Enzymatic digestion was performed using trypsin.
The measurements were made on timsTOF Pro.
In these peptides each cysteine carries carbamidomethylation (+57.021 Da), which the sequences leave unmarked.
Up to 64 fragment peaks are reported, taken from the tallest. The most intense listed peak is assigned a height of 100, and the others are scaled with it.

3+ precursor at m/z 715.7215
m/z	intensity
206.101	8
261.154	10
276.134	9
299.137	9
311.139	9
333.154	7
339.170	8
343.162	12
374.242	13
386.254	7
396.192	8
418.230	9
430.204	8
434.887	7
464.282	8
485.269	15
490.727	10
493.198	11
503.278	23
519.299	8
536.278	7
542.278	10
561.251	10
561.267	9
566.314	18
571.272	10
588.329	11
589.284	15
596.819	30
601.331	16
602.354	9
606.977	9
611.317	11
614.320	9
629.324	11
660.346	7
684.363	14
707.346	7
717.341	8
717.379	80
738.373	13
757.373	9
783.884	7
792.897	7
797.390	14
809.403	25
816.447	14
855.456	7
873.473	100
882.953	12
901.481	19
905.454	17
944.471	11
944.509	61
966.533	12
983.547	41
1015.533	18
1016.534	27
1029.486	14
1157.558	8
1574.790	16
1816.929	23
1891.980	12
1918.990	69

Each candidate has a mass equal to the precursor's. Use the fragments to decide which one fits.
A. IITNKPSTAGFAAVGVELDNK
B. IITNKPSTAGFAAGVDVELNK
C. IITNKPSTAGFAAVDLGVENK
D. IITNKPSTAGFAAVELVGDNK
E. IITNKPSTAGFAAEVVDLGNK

Option B: IITNKPSTAGFAAGVDVELNK. b and y ions that find a matching peak: 9 for A, 13 for B, 8 for C, 8 for D and 8 for E.

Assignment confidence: confident, 99%
Ion assignments:
873.473 y8
717.379 y6
1918.990 y19
944.509 y9
983.547 b10
1016.534 y20 2+
503.278 y4
1015.533 y10
601.331 b12 2+
485.269 y4-H2O
816.447 y7
374.242 y3
343.162 AGVD internal
966.533 b10-NH3
261.154 y2
561.267 PSTAGF internal
276.134 AGF internal
602.354 y5
855.456 y8-H2O